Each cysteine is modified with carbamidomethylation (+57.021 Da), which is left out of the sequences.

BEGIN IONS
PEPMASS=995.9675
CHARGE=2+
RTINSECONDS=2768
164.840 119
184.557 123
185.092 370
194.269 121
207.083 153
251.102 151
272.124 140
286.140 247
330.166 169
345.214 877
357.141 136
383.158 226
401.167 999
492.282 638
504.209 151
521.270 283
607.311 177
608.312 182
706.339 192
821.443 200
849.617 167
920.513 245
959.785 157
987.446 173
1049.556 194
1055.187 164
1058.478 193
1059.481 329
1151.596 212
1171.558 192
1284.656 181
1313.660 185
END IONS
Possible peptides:
- [Delta:H(2)C(2)]-TGTDYNYTEVTIDFPTK 85%
- none of these 15%
Modified residues: an acetaldehyde adduct on the N-terminus
Calculated mass: 1989.9208 Da
Mass error: -0.2 ppm
Matched intensity: 58%
Cleavages seen: 10 of 16
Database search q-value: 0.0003
From protein: Hypothetical lipoprotein (Fjoh_5006, A5F9W8)
Residues: 184-200
Taxon: Flavobacterium johnsoniae
Fragment assignments: 345.214 (y3 +PTK) | 492.282 (y4 +F) | 607.311 (y5 +D) | 821.443 (y7 +TI) | 920.513 (y8 +V) | 1049.556 (y9 +E) | 1313.660 (y11 +YT) | 185.092 (b2 +[Delta:H(2)C(2)]-TG) | 286.140 (b3 +T) | 401.167 (b4 +D) | 383.158 (b4-H2O) | 987.446 (precursor-NH3^2) | 330.166 (internal TEV)

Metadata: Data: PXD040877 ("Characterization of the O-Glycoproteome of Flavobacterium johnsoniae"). Sampled organism(s): Flavobacterium johnsoniae UW101. Recorded for this sample: strain: UW101; extract: SDS-PAGE gel bands, trypsin digest. Protein digestion was performed with trypsin. Instrument | Orbitrap Fusion Lumos.